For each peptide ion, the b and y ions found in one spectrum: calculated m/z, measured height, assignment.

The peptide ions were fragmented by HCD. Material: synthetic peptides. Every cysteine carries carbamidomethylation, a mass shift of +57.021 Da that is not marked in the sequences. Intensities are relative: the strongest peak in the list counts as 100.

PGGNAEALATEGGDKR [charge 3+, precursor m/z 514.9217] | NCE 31
152.111 9 y2^2
155.081 46 b2
175.119 32 y1
212.103 14 b3
266.646 15 y5^2
303.214 86 y2
331.167 18 y6^2
381.691 46 y7^2
397.183 17 b5
417.209 23 y8^2
473.751 12 y9^2
475.262 16 y4
526.226 31 b6
532.284 94 y5
597.263 100 b7
609.310 16 y12^2
661.326 59 y6
666.331 28 y13^2
694.842 14 y14^2
710.347 43 b8
723.353 72 y15^2
762.374 99 y7
781.384 28 b9
833.411 68 y8
946.495 17 y9

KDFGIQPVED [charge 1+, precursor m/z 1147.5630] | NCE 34
134.045 1 y1
244.129 33 b2
263.087 14 y2
362.156 9 y3
391.198 17 b3
448.219 15 b4
459.209 65 y4
561.303 56 b5
587.267 20 y5
689.362 100 b6
786.414 9 b7
885.483 18 b8
904.441 3 y8
1014.525 11 b9

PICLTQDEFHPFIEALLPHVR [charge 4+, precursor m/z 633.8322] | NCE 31
175.119 4 y1
206.127 2 y3^2
211.144 14 b2
254.653 38 y4^2
311.195 4 y5^2
371.175 9 b3
411.246 7 y3
431.256 3 y11^3
484.259 5 b4
508.299 100 y4
585.307 4 b5
621.285 3 b10^2
621.383 13 y5
646.380 8 y11^2
721.385 3 y18^3
734.467 5 y6
743.345 7 b12^2
774.728 5 y19^3
788.443 3 y13^2
799.887 14 b13^2
828.392 2 b7
852.965 3 y14^2
864.409 19 b14^2
899.927 40 b15^2
910.478 5 y15^2
934.547 4 y8
956.469 10 b16^2
974.507 4 y16^2
1025.031 8 y17^2
1081.573 2 y18^2
1291.752 3 y11

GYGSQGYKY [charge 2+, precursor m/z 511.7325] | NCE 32
182.081 19 y1
221.092 35 b2
278.114 11 b3
310.176 50 y2
329.663 2 y5^2
365.146 2 b4
421.196 1 b8^2
473.239 9 y3
483.222 3 y8^2
493.204 13 b5
530.261 22 y4
550.226 1 b6
658.320 8 y5
713.289 1 b7
745.352 15 y6
802.373 100 y7
841.384 1 b8

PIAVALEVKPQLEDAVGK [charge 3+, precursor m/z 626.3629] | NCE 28
147.113 11 y1
204.134 13 y2
211.144 47 b2
282.181 40 b3
374.240 7 y4
381.250 19 b4
452.287 12 b5
478.756 15 y9^2
542.803 9 y10^2
565.371 5 b6
592.338 11 y11^2
618.309 16 y6
656.859 8 y12^2
694.413 9 b7
713.401 25 y13^2
731.393 8 y7
748.920 46 y14^2
752.424 6 b14^2
798.454 38 y15^2
833.972 100 y16^2
890.514 21 y17^2
956.505 33 y9
1084.600 7 y10

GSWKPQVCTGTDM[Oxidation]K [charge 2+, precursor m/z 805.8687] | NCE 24
147.113 2 y1
294.148 23 y2
331.140 8 b3
409.175 2 y3
459.235 11 b4
567.244 2 y5
640.802 14 y11^2
668.292 3 y6
684.346 2 b6
733.842 7 y12^2
783.415 9 b7
828.323 7 y7
927.391 2 y8
1152.502 100 y10
1317.589 18 b12

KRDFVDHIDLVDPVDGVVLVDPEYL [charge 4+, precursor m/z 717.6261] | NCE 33
132.102 33 y1
295.165 39 y2
300.156 2 b7^3
485.253 9 b12^3
506.272 3 b8^2
517.604 7 b13^3
521.261 34 y4
550.626 3 b14^3
563.786 13 b9^2
588.969 6 b15^3
607.976 10 b16^3
620.328 15 b10^2
636.288 9 y5
640.999 5 b17^3
646.367 2 b5
669.862 16 b11^2
674.021 3 b18^3
727.375 100 b12^2
735.356 2 y6
761.394 8 b6
775.902 23 b13^2
825.436 16 b14^2
848.440 4 y7
882.949 14 b15^2
898.453 4 b7
911.460 75 b16^2
947.508 9 y8
960.994 42 b17^2
1010.529 23 b18^2
1011.537 17 b8
1067.071 12 b19^2
1116.605 6 b20^2
1126.564 4 b9
1174.118 6 b21^2
1287.166 3 b23^2
1453.743 4 b12

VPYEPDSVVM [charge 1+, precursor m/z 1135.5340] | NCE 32
197.128 28 b2
249.127 8 y2
360.192 22 b3
489.234 100 b4
586.287 5 b5
647.307 76 y6
701.314 21 b6
776.349 5 y7
788.346 59 b7
887.415 55 b8
986.483 16 b9
1036.466 15 y9

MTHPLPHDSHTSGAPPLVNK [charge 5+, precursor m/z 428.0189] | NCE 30
131.081 2 y2^2
147.113 39 y1
180.616 3 y3^2
233.095 10 b2
261.156 76 y2
285.684 3 y5^2
334.211 5 y6^2
360.224 85 y3
370.154 33 b3
418.861 14 b11^3
466.879 100 b13^3
467.207 66 b4
473.308 36 y4
490.558 82 b14^3
522.909 3 b15^3
570.361 34 y5
577.264 6 b10^2
580.291 5 b5
699.815 46 b13^2
735.333 52 b14^2

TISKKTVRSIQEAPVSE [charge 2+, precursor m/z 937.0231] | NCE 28
215.139 7 b2
235.092 18 y2
431.214 100 y4
502.251 21 y5
558.361 10 b5
686.401 13 b12^2
721.920 76 b13^2
770.446 35 b14^2
819.981 77 b15^2
829.957 20 y15^2
863.497 29 b16^2
914.578 5 b8
1114.694 12 b10
1214.638 6 y11
1242.753 8 b11
1315.685 17 y12
1442.833 50 b13

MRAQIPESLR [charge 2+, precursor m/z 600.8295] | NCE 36
175.119 15 y1
288.149 3 b2
288.203 1 y2
349.194 1 b6^2
359.186 3 b3
375.235 10 y3
487.245 5 b4
504.278 1 y4
535.309 1 y9^2
600.329 15 b5
601.330 100 y5
697.381 1 b6
714.414 4 y6
826.424 8 b7
842.473 3 y7
913.510 15 y8
1026.540 2 b9

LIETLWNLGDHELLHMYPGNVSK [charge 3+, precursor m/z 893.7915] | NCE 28
147.113 7 y1
227.175 42 b2
234.145 11 y2
333.213 3 y3
356.218 14 b3
457.266 26 b4
516.750 11 y9^2
570.350 10 b5
573.292 100 y10^2
601.330 32 y6
629.834 3 y11^2
756.429 29 b6
762.885 10 y13^2
764.394 17 y7
820.398 5 y14^2
848.909 26 y15^2
892.970 5 b15^2
895.434 13 y8
905.451 17 y16^2
958.490 6 b16^2
962.473 38 y17^2
1032.493 13 y9
1055.512 86 y18^2
1112.054 21 y19^2
1145.577 7 y10
1162.578 27 y20^2
1227.099 32 y21^2
1258.661 5 y11

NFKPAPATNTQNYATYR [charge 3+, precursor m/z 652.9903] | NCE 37
175.119 68 y1
262.119 25 b2
338.182 29 y2
439.230 45 y3
510.267 95 y4
558.303 38 b5
673.330 64 y5
726.393 30 b7
787.373 100 y6
915.432 60 y7
1130.522 20 y9